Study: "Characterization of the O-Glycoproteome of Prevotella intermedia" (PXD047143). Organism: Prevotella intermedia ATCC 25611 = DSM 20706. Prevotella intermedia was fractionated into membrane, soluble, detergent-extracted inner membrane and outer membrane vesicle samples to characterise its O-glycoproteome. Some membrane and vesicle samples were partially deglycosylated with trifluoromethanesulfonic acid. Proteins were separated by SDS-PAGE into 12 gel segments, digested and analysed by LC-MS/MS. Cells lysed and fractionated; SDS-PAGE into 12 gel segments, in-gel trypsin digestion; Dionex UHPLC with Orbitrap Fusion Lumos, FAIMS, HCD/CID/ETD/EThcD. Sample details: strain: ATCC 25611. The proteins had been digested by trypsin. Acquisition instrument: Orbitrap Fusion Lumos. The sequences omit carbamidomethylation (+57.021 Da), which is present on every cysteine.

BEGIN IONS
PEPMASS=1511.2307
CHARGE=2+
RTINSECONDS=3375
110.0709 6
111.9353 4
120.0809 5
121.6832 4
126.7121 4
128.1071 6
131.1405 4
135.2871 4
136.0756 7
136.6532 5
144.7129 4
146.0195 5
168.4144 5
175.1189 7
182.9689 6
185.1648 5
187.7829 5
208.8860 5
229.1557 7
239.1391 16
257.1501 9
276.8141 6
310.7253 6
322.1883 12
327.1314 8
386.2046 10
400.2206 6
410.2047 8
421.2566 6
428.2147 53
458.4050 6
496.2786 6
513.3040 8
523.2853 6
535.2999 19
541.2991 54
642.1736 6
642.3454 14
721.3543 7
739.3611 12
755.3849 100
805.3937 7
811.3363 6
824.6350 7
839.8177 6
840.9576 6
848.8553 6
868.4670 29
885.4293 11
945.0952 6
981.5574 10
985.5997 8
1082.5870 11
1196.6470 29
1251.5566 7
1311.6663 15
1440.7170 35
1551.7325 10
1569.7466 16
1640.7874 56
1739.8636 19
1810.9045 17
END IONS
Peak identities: 175.1189 [y1 +R]; 322.1883 [y2 +F]; 421.2566 [y3 +V]; 535.2999 [y4 +N]; 755.3849 [y6 +GY]; 868.4670 [y7 +I]; 981.5574 [y8 +L]; 1082.5870 [y9 +T]; 1196.6470 [y10 +N]; 1311.6663 [y11 +D]; 1440.7170 [y12 +E]; 1569.7466 [y13 +E]; 1640.7874 [y14 +A]; 1739.8636 [y15 +V]; 1810.9045 [y16 +A]; 257.1501 [b2 +(+42.01)-IT]; 428.2147 [b4 +GN]; 541.2991 [b5 +I]; 642.3454 [b6 +T]; 885.4293 [b8 +DQ]; 1551.7325 [y13-H2O]; 239.1391 [b2-H2O]; 410.2047 [b4-H2O]; 523.2853 [b5-H2O]; 739.3611 [b7-H2O]; 128.1071 [a1]; 229.1557 [a2]; 400.2206 [a4]; 513.3040 [a5]; 327.1314 [PND internal]; 386.2046 [TGNI internal]; 120.0809 [imm(F)]; 136.0756 [imm(Y)]
Proposed sequence: (+42.01)-ITGNITDQPNDAVAEEDNTLIGYNVFR, 90%
Chemical formula: C130H201N35O48 | Theoretical neutral mass: 3020.4363 Da | Error: +3.5 ppm | Explained intensity: 79% | Bonds covered: 20 of 26 | Measured neutral mass: 3020.447 Da | Residues whose order the peaks leave open: I1-T2, G3-N4, D7-Q8, P9-D11, G22-Y23